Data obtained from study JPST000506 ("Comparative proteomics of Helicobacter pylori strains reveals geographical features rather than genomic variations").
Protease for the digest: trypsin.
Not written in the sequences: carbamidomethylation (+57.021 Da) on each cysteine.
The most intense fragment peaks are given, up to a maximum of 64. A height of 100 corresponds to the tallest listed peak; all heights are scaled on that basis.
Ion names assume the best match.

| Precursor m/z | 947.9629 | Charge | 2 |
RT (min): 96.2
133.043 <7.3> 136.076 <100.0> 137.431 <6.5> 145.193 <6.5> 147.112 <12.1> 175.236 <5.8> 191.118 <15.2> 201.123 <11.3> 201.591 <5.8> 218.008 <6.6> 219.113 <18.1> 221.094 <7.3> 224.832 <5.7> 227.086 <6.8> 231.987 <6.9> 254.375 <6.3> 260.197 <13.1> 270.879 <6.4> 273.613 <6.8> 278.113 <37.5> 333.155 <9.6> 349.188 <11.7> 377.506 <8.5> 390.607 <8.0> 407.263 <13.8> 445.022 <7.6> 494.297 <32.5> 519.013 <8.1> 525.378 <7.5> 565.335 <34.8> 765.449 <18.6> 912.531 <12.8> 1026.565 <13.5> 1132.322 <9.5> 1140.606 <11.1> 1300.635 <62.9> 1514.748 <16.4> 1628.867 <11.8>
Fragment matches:
- 147.112: y1+ +K
- 260.197: y2+ +L
- 407.263: y3+ +F
- 494.297: y4+ +S
- 565.335: y5+ +A
- 765.449: y7+ +SI
- 1026.565: y9+ +NF
- 1140.606: y10+ +N
- 1300.635: y11+ +C
- 219.113: b2+ +FA
- 191.118: a2+
- 201.123: internal SI
- 221.094: internal YG
- 278.113: internal YGG
- 133.043: immonium C(cam)
- 136.076: immonium Y
Peptide call: FAYGGVCNNFSIASFLK
Probability correct: 0.99
Bond coverage: 10 of 16
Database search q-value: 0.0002
Residues whose order the peaks leave open: F1-A2, Y3-V6, N9-F10, S11-I12